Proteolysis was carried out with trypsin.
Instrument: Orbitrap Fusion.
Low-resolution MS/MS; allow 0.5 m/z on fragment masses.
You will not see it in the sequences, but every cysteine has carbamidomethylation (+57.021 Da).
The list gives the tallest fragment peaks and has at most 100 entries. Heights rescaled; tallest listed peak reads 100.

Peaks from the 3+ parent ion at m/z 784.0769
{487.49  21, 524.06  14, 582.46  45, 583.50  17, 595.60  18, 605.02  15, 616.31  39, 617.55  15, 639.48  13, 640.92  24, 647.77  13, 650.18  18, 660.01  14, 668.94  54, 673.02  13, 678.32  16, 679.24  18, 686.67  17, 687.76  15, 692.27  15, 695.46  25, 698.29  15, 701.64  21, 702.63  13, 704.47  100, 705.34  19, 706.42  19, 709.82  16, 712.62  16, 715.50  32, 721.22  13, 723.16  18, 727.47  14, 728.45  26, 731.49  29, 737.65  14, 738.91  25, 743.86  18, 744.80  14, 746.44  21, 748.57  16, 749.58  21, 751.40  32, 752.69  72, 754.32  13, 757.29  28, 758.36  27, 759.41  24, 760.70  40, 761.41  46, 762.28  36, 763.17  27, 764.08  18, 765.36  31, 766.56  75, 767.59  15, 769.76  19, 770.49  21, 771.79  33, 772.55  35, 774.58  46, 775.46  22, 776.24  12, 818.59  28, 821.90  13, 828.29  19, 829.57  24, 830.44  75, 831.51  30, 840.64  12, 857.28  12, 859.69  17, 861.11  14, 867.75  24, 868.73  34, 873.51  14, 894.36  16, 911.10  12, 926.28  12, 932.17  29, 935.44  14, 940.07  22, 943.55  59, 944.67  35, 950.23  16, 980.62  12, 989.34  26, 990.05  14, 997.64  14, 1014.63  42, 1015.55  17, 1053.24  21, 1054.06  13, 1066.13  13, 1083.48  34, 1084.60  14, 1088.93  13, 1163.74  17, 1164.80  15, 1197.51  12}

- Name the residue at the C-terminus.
  Arginine, written R.

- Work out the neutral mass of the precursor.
  The expression (m/z − 1.00728) × 3 evaluates to 2349.209 Da.

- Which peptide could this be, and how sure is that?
  IM[+15.9949]LHQPLGSASGQAIDVEIQAR
Estimated confidence: 0.99

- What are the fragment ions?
  605.02 b12^2 | 616.31 y5 | 668.94 b13^2 | 704.47 b14^2 | 715.50 y6 | 723.16 y14^2 | 751.40 y15^2 | 818.59 b16^2 | 830.44 y7 | 943.55 y8 | 944.67 y8 13C | 1014.63 y9 | 1015.55 y9 13C | 1053.24 b20^2

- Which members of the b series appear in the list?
  b12, b13, b14, b16 and b20.